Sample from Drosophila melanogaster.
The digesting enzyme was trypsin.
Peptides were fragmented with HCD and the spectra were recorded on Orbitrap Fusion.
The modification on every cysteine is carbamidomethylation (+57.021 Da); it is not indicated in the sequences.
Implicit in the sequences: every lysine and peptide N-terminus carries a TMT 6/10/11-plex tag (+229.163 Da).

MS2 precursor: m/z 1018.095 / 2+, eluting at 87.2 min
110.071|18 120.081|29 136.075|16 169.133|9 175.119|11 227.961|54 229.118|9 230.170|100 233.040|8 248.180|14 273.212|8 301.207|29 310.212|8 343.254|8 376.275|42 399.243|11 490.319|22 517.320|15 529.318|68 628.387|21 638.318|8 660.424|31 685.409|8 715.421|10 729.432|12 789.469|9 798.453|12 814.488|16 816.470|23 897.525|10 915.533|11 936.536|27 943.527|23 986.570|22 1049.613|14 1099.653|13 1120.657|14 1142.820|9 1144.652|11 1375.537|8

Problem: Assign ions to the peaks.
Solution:
| m/z | ion |
|---|---|
| 120.081 | imm(F) |
| 229.118 | int(LD) |
| 230.170 | whole tag |
| 273.212 | a1 |
| 301.207 | b1 |
| 376.275 | y1 |
| 490.319 | y2 |
| 529.318 | b3 |
| 628.387 | b4 |
| 660.424 | y4 |
| 729.432 | b5 |
| 789.469 | y5 |
| 798.453 | b6-H2O |
| 816.470 | b6 |
| 897.525 | b7-H2O |
| 915.533 | b7 |
| 936.536 | y6 |
| 986.570 | b8 |
| 1049.613 | y7 |
| 1099.653 | b9 |
| 1120.657 | y8 |

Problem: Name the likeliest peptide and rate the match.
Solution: ALDVTSVAIFEGINK (confidence 0.99)